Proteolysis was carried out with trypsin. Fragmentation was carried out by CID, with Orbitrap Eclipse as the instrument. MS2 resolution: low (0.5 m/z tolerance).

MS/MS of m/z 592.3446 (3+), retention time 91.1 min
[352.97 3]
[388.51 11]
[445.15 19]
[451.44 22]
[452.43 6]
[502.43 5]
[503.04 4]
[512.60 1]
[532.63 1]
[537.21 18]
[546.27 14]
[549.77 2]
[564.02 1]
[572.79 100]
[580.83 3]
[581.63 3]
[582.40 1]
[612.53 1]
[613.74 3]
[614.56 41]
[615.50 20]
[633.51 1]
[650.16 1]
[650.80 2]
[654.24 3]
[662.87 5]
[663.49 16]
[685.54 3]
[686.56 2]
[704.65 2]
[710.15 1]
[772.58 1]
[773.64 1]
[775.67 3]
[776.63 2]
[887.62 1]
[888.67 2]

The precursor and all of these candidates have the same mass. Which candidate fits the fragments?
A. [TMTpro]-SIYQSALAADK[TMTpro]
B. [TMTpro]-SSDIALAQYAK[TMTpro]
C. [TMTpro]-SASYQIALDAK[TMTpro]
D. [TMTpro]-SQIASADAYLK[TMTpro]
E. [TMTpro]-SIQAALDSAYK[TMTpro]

E

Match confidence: 99%
Fragment annotation: 451.44 y1 | 614.56 y2 | 685.54 y3 | 887.62 y5 | 704.65 b4 | 775.67 b5 | 388.51 b5^2 | 888.67 b6 | 445.15 b6^2 | 502.43 b7^2 | 546.27 b8^2 | 581.63 b9^2 | 537.21 b8-18^2 | 572.79 b9-18^2 | 452.43 y1 iso1